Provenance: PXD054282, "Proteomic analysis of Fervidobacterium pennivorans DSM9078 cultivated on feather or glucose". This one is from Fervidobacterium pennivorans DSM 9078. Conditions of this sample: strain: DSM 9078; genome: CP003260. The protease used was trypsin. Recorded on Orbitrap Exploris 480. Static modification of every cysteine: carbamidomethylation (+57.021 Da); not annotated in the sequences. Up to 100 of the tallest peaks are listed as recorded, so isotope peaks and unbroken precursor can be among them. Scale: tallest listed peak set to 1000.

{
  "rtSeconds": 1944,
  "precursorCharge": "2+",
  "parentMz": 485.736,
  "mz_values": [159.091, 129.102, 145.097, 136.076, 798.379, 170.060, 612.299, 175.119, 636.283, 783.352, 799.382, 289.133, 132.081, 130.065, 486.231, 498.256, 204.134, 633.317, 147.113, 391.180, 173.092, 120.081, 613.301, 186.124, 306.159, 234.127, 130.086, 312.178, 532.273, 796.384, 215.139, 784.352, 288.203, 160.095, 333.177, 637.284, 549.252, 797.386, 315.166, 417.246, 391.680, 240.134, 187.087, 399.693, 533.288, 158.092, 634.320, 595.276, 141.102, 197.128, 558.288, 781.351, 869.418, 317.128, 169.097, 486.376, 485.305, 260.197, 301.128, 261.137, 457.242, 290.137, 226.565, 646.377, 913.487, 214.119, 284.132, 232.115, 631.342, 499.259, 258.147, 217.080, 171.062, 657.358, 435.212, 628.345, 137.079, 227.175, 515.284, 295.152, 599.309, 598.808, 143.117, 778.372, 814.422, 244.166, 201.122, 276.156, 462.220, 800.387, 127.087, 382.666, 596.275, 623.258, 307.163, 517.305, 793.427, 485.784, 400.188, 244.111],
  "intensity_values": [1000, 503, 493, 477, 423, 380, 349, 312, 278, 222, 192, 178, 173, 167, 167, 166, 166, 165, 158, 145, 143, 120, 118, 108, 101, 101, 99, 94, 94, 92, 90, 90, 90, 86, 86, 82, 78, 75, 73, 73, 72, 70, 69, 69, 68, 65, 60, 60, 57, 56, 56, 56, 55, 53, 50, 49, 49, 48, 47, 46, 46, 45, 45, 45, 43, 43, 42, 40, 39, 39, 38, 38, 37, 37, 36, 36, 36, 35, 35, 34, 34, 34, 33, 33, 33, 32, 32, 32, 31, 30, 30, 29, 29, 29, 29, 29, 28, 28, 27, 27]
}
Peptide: TAWNWHR, probability 99%
Modified residues: none
Formula: C45H59N15O10
Intensity explained: 38%
Bonds covered: 6 of 6
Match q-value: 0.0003
Protein's organism: Fervidobacterium pennivorans
Measured neutral mass: 969.457 Da
Fragment annotation: 145.097 (a2+), 158.092 (y1-NH3+), 159.091 (immonium W), 160.095 (immonium W 13C), 173.092 (b2+), 175.119 (y1+), 295.152 (y2-NH3+), 312.178 (y2+), 391.180 (y5-NH3++), 391.680 (y5-NH3++ 13C), 399.693 (y5++), 435.212 (y6++), 498.256 (y3+), 499.259 (y3+ 13C), 595.276 (y4-NH3+), 596.275 (y4-NH3+ 13C), 612.299 (y4+), 613.301 (y4+ 13C), 781.351 (y5-NH3+), 798.379 (y5+), 799.382 (y5+ 13C), 800.387 (y5+ 13C2), 869.418 (y6+)
Looks chimeric with: WFSSEEGK, 2+, precursor 485.22. Ions: 147.113 (y1+), 204.134 (y2+), 333.177 (y3+), 462.220 (y4+), 549.252 (y5+), 636.283 (y6+), 783.352 (y7+)